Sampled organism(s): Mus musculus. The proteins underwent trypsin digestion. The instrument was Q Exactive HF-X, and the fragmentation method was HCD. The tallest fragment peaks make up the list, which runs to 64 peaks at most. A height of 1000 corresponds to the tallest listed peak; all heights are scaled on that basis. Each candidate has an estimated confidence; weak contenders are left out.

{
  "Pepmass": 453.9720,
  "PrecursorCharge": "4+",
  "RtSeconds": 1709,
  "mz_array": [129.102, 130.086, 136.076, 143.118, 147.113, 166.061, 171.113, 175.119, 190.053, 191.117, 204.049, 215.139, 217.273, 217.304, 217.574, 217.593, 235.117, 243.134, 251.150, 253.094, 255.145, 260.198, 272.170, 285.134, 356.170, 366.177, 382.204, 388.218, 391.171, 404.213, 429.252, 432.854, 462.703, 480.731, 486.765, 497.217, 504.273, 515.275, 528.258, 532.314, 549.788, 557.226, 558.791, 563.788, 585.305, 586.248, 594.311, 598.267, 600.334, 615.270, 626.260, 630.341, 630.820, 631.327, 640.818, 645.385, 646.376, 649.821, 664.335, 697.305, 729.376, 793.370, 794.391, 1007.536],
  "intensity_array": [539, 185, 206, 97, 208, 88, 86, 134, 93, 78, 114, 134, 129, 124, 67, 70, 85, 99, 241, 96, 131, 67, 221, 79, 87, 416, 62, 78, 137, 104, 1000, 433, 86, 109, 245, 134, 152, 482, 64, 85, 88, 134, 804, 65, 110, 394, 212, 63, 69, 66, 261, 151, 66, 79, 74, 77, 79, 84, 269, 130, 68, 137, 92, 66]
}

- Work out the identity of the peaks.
  y1 +R 175.119
y2 +P 272.170
y8²⁺ 429.252
y9²⁺ +D 486.765
y10²⁺ +G 515.275
y11²⁺ +S 558.791
y12²⁺ +A 594.311
b2 +LH 251.150
b3 +D 366.177
b4 +M 497.217
b5 +E 626.260
y2-NH3 255.145
y11-H2O²⁺ 549.788
y12-H2O²⁺ 585.305
y13-H2O²⁺ 649.821
a5 598.267
internal-HD 253.094

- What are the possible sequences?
  LHDMEASGDARATSVPR
Probability: 0.99